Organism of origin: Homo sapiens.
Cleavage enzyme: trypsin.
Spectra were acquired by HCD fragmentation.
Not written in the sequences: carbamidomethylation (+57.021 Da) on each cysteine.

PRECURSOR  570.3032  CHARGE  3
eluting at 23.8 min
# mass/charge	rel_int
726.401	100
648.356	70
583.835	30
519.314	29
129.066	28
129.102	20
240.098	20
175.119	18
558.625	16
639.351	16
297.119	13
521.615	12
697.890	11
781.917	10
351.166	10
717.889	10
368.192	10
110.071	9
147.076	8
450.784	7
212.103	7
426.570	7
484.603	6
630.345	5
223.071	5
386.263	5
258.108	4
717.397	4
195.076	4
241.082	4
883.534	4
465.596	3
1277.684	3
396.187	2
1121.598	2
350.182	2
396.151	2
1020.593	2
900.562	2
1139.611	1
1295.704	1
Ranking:
- EQGVEEHETLLLRR [almost certain, 99%]
Mods: none | Chemical formula: C72H121N23O25 | Matched intensity: 74% | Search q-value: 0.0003 | Source protein: Talin-1 (TLN1, Q9Y490) | Observed mass: 1707.888 Da
Fragment matches:
110.071,immonium H
175.119,y1
240.098,b2-H2O
241.082,b2-NH3
258.108,b2
297.119,b3-H2O
386.263,y6^2
396.151,internal-EEH
396.187,b4-H2O
450.784,y7^2
465.596,y11^3
484.603,y12^3
519.314,y8^2
583.835,y9^2
639.351,y10-H2O^2
648.356,y10^2
697.890,y11^2
717.397,y12-H2O^2
717.889,y12-NH3^2
726.401,y12^2
781.917,y13-NH3^2
883.534,y7-NH3
900.562,y7
1020.593,y8-NH3
1277.684,y10-H2O
1295.704,y10